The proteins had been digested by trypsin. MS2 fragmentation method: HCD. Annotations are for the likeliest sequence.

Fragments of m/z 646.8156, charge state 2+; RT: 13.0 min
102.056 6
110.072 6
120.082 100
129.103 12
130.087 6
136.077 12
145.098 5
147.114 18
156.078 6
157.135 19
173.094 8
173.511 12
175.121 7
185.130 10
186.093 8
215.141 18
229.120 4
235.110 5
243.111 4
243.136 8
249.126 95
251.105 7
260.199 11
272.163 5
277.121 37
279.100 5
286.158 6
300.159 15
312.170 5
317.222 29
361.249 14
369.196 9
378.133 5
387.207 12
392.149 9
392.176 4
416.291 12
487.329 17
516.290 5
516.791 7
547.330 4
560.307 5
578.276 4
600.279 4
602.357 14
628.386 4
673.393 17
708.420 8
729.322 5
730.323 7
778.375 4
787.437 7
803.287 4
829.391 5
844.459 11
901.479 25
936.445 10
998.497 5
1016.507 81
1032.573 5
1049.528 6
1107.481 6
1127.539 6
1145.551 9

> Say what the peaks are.
102.056 immonium E; 120.082 immonium F; 129.103 y(1)-18; 130.087 y(1)-17; 147.114 y(1); 243.111 int(GNA); 249.126 a(2); 260.199 y(2); 277.121 b(2); 317.222 y(3); 392.149 b(3); 416.291 y(4); 487.329 y(5); 602.357 y(6); 673.393 y(7); 787.437 y(8); 844.459 y(9); 901.479 y(10); 998.497 y(11)-18; 1016.507 y(11); 1127.539 y(12)-18; 1145.551 y(12)

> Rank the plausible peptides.
1. FEDGGNADAVGLK: firm

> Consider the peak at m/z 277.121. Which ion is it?
The peak at m/z 277.121 belongs to b(2), i.e. the first 2 residues (FE), charge 1+.

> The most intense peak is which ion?
m/z 120.082: immonium F, the immonium ion of phenylalanine.

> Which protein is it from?
[NU+] prion formation protein 1 (NEW1, Q08972), residues 1120 to 1132.